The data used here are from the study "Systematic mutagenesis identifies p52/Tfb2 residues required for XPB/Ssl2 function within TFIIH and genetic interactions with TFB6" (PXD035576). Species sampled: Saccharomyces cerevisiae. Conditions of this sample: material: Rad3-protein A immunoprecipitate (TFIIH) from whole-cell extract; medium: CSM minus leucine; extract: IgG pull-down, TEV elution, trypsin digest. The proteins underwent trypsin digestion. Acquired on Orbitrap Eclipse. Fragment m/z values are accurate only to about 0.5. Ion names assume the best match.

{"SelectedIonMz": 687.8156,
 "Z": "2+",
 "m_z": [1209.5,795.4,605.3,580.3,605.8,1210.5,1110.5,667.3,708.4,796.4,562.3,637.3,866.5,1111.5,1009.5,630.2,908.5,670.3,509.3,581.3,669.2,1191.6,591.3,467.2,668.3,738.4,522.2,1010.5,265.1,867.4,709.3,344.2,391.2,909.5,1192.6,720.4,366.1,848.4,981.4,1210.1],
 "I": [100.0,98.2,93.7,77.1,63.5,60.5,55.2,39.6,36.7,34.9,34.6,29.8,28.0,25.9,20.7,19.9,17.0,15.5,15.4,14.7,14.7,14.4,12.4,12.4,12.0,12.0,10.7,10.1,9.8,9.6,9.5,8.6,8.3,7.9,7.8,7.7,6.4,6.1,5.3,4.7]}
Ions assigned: y2 = 265.1, y4 = 509.3, y5 = 637.3, y6 = 708.4, y7 = 795.4, y8 = 908.5, y9 = 1009.5, b3 = 366.1, b4 = 467.2, b5 = 580.3, b6 = 667.3, b7 = 738.4, b8 = 866.5, b9 = 981.4, b10 = 1110.5, b11 = 1209.5, b5-H2O = 562.3, b7-H2O = 720.4, b8-H2O = 848.4, b11-H2O = 1191.6, b5 isotope = 581.3, b6 isotope = 668.3, y6 isotope = 709.3, y7 isotope = 796.4, b8 isotope = 867.4, y8 isotope = 909.5, y9 isotope = 1010.5, b10 isotope = 1111.5
Possible identities:
* AMYTLSAQDEVF (confidence 0.99)
Formula: C61H91N13O21S
Calculated mass: 1373.6173 Da
Matched intensity: 70%
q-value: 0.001
Source protein: Small ribosomal subunit protein RACK1 (ASC1, P38011)
Position in protein: 230-241
Species: Saccharomyces cerevisiae
Peptide ends: one end was not made by the enzyme